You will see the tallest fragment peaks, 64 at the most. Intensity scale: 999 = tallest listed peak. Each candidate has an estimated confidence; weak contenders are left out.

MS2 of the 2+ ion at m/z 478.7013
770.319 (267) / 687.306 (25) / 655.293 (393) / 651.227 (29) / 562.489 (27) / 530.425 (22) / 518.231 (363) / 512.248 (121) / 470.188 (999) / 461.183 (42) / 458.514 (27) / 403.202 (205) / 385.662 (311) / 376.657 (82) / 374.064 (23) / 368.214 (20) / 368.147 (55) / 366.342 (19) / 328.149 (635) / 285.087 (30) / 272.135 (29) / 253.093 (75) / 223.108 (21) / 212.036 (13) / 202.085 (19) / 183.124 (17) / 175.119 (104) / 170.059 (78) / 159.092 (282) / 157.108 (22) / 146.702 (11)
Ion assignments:
175.12 y1
403.20 y3
518.23 y4
655.29 y5
328.15 y5++
770.32 y6
385.66 y6++
157.11 y1-H2O
272.14 y2-NH3
376.66 y6-H2O++
470.19 precursor-NH3++
253.09 int(DH)
159.09 imm. W
Proposed peptide: WDHDNNR
Reliability: 0.98
Mods: none
Formula: C39H53N15O14
Error: -1.7 ppm
Matched intensity: 86%
Bond coverage: 5 of 6
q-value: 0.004

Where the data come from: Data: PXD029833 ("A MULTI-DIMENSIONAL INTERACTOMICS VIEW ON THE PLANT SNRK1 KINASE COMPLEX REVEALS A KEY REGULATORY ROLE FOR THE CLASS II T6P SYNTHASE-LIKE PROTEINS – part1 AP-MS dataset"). Sample: Arabidopsis thaliana. Protein cleavage by trypsin.